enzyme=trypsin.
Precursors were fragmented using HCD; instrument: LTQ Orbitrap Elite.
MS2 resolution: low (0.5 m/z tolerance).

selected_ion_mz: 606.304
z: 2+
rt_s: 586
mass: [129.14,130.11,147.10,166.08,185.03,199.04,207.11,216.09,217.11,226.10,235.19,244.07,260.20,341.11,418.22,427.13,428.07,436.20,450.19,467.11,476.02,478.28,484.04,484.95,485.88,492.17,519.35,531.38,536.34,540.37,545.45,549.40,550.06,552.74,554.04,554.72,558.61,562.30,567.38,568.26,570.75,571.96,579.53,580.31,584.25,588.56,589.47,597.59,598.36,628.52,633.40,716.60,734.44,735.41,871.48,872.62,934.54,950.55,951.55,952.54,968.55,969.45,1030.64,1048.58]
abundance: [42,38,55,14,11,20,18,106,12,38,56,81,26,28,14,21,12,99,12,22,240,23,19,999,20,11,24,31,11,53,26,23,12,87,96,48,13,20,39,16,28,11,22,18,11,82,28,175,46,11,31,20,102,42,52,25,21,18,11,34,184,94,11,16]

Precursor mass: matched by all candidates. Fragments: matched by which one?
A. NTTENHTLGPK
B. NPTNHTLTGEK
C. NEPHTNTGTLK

NEPHTNTGTLK, option C. Counting the matched b and y ions gives 6 for A, 4 for B and 16 for C.

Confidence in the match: 99%
Labelled peaks: y9^2 (484.95) | y9-H2O^2 (476.02) | y9 (968.55) | precursor-H2O^2 (597.59) | a2 (216.09) | y7 (734.44) | y8^2 (436.20) | y9 iso1 (969.45) | b2 (244.07) | y1 (147.10) | y8 (871.48) | y1-H2O (129.14) | y7 iso1 (735.41) | b2-H2O (226.10) | b9 (952.54) | y6 (633.40) | b3 (341.11) | y2 (260.20) | y8 iso1 (872.62) | y5 (519.35) | y10^2 (549.40) | b4 (478.28) | b9-H2O (934.54) | b5-NH3 (562.30)